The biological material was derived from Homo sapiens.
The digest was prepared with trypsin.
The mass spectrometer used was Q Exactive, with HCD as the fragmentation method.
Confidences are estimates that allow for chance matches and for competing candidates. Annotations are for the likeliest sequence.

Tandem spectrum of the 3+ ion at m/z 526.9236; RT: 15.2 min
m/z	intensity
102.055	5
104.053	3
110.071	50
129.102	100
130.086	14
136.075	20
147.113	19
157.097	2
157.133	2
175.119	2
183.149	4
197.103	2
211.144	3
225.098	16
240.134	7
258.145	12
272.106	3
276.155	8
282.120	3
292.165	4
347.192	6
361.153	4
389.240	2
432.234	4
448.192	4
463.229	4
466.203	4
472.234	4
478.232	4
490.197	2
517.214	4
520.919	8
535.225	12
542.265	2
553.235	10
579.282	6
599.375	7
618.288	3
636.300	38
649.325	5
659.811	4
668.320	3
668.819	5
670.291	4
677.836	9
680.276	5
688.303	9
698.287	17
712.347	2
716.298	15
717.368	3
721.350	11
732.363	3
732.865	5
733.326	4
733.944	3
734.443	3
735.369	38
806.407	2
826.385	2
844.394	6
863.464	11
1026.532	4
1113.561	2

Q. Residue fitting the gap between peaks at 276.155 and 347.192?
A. Observed 71.037, residue mass 71.037, matched to alanine (A).

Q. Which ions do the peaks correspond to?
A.
ion	m/z
y1-H2O	129.102
imm(H)	110.071
y7	735.369
y6	636.300
imm(Y)	136.075
y1	147.113
b7-H2O	698.287
b2	225.098
b7	716.298
y1-NH3	130.086
b6-H2O	535.225
y2-H2O	258.145
y14++	721.350
y8	863.464
b6	553.235
a7	688.303
y13++	677.836
y2	276.155
prec-H2O+++	520.919
y3	347.192
b8	844.394
y5	579.282
y12++	649.325
imm(E)	102.055
y4	478.232
internal-GTMA	361.153
b9-H2O++	463.229
y8++	432.234
internal-YK	292.165
b5-H2O	448.192
b5	466.203
y9	1026.532
b9++	472.234
y6-H2O	618.288
imm(M)	104.053
b3	282.120
b11-H2O++	542.265
y10	1113.561
a2	197.103
internal-VG	157.097
y14-H2O++	712.347
b8-H2O	826.385

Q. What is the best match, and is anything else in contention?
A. HSGPSSYKVGTMAEK
Confidence in the match: firm, 99%
Could also be: none in contention

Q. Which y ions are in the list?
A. y1, y2, y3, y4, y5, y6, y7, y8, y9, y10, y12, y13 and y14.

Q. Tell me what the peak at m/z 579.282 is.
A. m/z 579.282: y5, the last 5 residues (TMAEK), charge 1+.